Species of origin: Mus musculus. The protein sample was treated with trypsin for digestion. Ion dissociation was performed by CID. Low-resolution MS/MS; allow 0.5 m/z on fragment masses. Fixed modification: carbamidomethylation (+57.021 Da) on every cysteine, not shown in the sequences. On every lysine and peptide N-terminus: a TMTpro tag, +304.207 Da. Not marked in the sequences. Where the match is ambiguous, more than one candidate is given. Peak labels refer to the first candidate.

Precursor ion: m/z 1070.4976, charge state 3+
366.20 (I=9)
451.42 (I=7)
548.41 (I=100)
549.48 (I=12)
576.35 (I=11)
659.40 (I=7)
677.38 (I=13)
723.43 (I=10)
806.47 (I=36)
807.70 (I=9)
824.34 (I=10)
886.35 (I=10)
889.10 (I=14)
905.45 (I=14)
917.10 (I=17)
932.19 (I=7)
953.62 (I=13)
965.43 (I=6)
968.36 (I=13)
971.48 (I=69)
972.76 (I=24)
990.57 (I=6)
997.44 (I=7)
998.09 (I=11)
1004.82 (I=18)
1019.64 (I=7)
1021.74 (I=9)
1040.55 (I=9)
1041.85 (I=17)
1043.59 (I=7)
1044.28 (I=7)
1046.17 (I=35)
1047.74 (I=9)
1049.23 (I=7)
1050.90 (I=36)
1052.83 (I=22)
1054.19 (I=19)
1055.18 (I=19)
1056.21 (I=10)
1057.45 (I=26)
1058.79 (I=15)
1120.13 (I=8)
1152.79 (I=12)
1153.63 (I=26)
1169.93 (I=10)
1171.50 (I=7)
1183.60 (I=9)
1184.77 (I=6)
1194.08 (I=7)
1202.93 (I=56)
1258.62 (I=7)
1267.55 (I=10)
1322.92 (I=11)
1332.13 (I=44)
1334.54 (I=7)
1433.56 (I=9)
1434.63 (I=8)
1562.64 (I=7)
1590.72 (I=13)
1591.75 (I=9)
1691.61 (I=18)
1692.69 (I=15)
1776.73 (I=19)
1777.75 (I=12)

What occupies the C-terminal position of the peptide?
Lysine (K).

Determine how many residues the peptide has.
Peptide length = 21 residues.

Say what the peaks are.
[(451.42, "y1 +K"), (548.41, "y2 +P"), (677.38, "y3 +E"), (806.47, "y4 +E"), (905.45, "y5 +V"), (1183.60, "y7 +DY"), (1120.13, "y15++"), (576.35, "b3 +GDV"), (723.43, "b4 +F"), (824.34, "b5 +T"), (971.48, "b6 +M(+15.99)"), (1590.72, "b11"), (1776.73, "b12 +W"), (889.10, "b12++"), (1152.79, "b16++"), (1202.93, "b17++ +V"), (659.40, "y3-H2O"), (998.09, "y13-H2O++"), (1040.55, "a7"), (549.48, "y2 M+1"), (1184.77, "y7 M+1"), (1591.75, "b11 M+1"), (1777.75, "b12 M+1")]

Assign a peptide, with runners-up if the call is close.
* GDVFTM(+15.99)PEDDYWSYDYVEEPK [99%]

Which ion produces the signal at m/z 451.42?
At m/z 451.42 the ion is y1, which denotes the last residue (K), charge 1+.

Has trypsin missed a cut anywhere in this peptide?
No missed sites.

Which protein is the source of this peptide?
Vitronectin (Vtn, P29788), residues 65 to 85.